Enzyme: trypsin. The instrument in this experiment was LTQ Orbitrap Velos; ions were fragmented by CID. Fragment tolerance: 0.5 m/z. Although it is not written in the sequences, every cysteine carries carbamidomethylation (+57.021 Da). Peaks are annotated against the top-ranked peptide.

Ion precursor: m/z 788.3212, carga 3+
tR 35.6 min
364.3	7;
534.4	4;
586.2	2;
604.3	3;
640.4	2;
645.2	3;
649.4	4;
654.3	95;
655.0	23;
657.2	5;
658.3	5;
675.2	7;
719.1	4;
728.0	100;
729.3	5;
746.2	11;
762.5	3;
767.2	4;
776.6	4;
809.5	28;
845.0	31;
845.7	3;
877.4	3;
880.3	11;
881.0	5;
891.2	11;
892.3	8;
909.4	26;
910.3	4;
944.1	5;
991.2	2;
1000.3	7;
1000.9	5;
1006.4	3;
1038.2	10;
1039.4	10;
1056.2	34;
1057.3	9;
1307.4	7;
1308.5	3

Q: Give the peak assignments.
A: y13²⁺ = 728.0, y12²⁺ = 654.3, b10 = 1056.2, y15²⁺ = 845.0, y14²⁺ = 809.5, b9 = 909.4, y16²⁺ = 880.3, b9-H2O = 891.2, b8 = 746.2, b10-NH3 = 1039.4, b10-H2O = 1038.2, b10+i = 1057.3, y12 = 1307.4, b7 = 675.2, b19²⁺ = 1000.3, y3 = 364.3, b7-H2O = 657.2, b8-NH3 = 729.3, b9+i = 910.3, y5 = 534.4, y6 = 649.4, b6 = 604.3, y9 = 1006.4, y12-H2O²⁺ = 645.2, y7 = 762.5, y12+i = 1308.5, y8 = 877.4, b6-H2O = 586.2

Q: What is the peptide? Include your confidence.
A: SDGTNEAAYM[Oxidation]PGM[Oxidation]EDLDGIGCK
Assignment confidence: 98%

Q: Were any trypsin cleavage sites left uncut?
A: Zero missed sites.